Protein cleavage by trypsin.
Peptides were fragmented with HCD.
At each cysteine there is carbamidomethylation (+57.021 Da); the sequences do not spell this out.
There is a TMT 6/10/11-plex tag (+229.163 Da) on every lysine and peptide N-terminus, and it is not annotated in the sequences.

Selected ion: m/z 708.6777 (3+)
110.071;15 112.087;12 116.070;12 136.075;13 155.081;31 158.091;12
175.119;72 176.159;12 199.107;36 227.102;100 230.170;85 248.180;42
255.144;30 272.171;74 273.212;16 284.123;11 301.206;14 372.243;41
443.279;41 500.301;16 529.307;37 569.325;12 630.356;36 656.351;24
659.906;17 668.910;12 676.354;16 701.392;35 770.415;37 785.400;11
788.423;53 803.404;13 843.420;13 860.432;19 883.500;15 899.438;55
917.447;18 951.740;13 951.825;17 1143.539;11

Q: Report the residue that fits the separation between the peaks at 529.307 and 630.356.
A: The distance between the peaks is 101.049, which fits the residue mass of threonine (T), 101.048.

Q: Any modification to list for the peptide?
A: Yes (phosphorylation on S13).

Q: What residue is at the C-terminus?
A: R = arginine.

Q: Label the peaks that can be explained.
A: 175.119: y1 | 272.171: y2 | 529.307: y5 | 630.356: y6 | 701.392: y7 | 301.206: b1 | 372.243: b2 | 443.279: b3 | 500.301: b4 | 803.404: b7 | 860.432: b8 | 917.447: b9 | 1143.539: b11 | 158.091: y1-NH3 | 255.144: y2-NH3 | 770.415: y8-H3PO4 | 883.500: y9-H3PO4 | 569.325: b5-H2O | 656.351: b6-H2O | 785.400: b7-H2O | 899.438: b9-H2O | 273.212: a1 | 155.081: internal GP | 199.107: internal PE-CO | 227.102: internal PE | 284.123: internal GPE | 112.087: R-NH3 immonium | 230.170: intact tag

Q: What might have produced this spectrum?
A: AAAGSSEGGPELS(+79.97)ATGTVPR (firm)

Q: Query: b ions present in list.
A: b1, b2, b3, b4, b7, b8, b9 and b11.

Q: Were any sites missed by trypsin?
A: It has none.

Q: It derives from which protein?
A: Uncharacterized protein (CHLRE_14g624900v5, A8IUF4), residues 670 to 689.

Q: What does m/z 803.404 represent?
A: What appears at m/z 803.404 is b7, namely the first 7 residues (AAAGSSE), charge 1+.